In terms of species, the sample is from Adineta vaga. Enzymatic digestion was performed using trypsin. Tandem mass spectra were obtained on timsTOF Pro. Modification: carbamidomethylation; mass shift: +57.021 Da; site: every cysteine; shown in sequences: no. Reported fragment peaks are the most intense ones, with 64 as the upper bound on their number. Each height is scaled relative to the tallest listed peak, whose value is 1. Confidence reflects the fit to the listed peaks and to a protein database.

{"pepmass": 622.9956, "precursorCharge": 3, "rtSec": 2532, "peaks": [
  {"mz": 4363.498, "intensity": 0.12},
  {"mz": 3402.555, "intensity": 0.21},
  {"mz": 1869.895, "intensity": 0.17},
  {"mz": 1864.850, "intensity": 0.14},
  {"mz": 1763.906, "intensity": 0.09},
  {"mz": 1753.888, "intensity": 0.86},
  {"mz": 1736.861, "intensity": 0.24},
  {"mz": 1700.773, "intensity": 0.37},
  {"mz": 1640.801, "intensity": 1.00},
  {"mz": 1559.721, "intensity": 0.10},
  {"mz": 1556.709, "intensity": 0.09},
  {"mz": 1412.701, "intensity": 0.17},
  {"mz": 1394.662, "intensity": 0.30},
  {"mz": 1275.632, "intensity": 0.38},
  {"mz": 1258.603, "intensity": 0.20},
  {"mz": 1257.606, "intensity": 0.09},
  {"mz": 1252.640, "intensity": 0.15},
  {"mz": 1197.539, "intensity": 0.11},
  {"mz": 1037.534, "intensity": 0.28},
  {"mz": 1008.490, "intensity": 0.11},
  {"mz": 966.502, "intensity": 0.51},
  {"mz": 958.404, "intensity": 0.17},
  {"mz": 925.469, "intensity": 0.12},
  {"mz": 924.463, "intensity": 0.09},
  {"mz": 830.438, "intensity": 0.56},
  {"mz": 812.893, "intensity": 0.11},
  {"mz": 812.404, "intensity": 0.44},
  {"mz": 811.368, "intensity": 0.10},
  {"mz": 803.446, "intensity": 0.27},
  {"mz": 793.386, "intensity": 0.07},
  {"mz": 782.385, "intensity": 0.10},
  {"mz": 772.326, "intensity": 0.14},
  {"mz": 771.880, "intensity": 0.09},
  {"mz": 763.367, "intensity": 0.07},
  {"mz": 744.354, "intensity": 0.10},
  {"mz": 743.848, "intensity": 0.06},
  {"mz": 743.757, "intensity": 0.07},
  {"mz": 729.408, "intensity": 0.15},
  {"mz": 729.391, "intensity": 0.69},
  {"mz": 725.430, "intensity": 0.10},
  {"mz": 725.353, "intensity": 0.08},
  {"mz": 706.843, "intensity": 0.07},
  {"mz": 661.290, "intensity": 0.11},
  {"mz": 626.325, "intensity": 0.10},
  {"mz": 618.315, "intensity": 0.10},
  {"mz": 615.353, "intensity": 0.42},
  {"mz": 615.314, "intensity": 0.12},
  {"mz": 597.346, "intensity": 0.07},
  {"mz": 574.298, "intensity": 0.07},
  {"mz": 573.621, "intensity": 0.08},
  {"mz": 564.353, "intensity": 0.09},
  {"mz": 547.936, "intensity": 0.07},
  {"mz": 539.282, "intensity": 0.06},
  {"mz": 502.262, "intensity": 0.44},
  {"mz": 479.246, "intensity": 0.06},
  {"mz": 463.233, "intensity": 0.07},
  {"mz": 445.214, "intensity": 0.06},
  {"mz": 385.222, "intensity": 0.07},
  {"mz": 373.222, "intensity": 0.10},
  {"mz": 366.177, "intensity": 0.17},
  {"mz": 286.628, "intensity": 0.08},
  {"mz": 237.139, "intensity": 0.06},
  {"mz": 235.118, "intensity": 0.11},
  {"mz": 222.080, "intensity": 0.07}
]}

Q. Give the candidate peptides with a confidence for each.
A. ILVEHPNYATNIETPR
Conf.: 99%

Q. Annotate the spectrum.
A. int HP (235.118), int VEH (366.177), y3 (373.222), int VEHP (463.233), y4 (502.262), y5-H2O (597.346), y5 (615.353), b11-NH3 2+ (618.315), y12 2+ (706.843), y6 (729.391), b7 (803.446), y14-NH3 2+ (812.404), y7 (830.438), b8 (966.502), b9 (1037.534), b11 (1252.640), y11-H2O (1257.606), y11-NH3 (1258.603), y11 (1275.632), y12-H2O (1394.662), y12 (1412.701), y14 (1640.801), y15-NH3 (1736.861), y15 (1753.888)

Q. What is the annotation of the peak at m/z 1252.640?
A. The annotation at m/z 1252.640 is b11, which stands for the first 11 residues (ILVEHPNYATN), charge 1+.